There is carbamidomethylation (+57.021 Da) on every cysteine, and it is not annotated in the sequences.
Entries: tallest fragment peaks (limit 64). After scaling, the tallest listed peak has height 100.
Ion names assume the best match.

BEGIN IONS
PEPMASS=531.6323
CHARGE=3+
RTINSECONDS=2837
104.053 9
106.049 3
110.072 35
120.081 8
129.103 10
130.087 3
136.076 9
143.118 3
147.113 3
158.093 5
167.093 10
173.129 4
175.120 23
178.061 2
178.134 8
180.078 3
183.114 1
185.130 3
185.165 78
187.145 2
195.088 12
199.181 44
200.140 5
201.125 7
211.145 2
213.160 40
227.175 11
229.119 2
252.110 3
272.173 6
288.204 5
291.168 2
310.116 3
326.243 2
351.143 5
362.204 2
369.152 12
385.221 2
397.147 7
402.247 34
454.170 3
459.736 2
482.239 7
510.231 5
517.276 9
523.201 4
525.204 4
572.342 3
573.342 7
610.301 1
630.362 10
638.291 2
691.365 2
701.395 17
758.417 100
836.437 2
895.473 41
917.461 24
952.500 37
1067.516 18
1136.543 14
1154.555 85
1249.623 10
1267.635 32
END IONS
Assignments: y1+ +R (175.120), y2+ +L (288.204), y3+ +N (402.247), y4+ +D (517.276), y5+ +I (630.362), y6+ +A (701.395), y7+ +G (758.417), y8+ +H (895.473), y9+ +G (952.500), y10+ +D (1067.516), y11+ +S (1154.555), y12+ +I (1267.635), b2+ +VL (213.160), b3+ +I (326.243), y1-NH3+ (158.093), y3-NH3+ (385.221), y11-H2O+ (1136.543), y12-H2O+ (1249.623), a2+ (185.165), int(GH-CO) (167.093), int(IS-CO) (173.129), int(IS-H2O) (183.114), int(AI) (185.130), int(GH) (195.088), int(LI-CO) (199.181), int(IS) (201.125), int(LI) (227.175), int(ID) (229.119), int(GHG) (252.110), int(DGH) (310.116), int(SDGH) (397.147), immonium H (110.072)
Best candidate: VLIISDGHGAIDNLR
Assignment confidence: confident, 99%
Theoretical neutral mass: 1591.8682 Da; Backbone bonds with an ion: 13 of 14; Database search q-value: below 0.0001; From protein: Ser/Thr phosphatase family protein (FUT82_10335, A0A0B7GWH9); Location: 3-17; Observed mass: 1591.875 Da; Order not shown by the fragments: V1-L2

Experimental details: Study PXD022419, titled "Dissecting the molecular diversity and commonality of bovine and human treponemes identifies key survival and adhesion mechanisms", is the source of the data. Digestion of the proteins employed trypsin. Mass spectrometer: Q Exactive.